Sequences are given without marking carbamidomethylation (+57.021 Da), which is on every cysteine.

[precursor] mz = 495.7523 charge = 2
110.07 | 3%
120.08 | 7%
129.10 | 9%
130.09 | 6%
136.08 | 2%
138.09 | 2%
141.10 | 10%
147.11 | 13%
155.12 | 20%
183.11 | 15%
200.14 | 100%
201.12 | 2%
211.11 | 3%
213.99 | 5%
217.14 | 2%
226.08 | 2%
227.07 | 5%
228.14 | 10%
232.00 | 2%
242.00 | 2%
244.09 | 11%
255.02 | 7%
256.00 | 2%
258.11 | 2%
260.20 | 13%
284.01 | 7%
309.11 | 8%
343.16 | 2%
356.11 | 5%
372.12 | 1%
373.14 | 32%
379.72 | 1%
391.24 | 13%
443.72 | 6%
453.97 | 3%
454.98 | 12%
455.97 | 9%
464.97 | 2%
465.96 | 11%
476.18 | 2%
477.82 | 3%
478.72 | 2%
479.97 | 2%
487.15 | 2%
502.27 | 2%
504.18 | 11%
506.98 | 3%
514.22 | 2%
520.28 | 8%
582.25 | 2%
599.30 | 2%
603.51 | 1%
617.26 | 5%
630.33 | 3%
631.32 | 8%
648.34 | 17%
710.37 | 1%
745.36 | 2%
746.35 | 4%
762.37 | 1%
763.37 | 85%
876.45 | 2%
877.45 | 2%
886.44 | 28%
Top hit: NIDQEMLK
Estimated probability: 0.99
Calculated monoisotopic mass: 989.4852 Da
Mass error: +4.9 ppm
Backbone bonds with an ion: 7 of 7
Species: Homo sapiens
Peak assignments: y1 = 147.11, y2 = 260.20, y3 = 391.24, y4 = 520.28, y5 = 648.34, y6 = 763.37, y7 = 876.45, b2 = 228.14, b3 = 343.16, y1-H2O = 129.10, y1-NH3 = 130.09, y4-H2O = 502.27, y5-H2O = 630.33, y5-NH3 = 631.32, y6-H2O = 745.36, b2-NH3 = 211.11, b5-H2O = 582.25, a2 = 200.14, int DQ = 244.09, int QE = 258.11, int DQE = 373.14, int DQEM = 504.18, y7 isotope = 877.45

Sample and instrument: Organism of origin: Homo sapiens. Fragmentation method: HCD.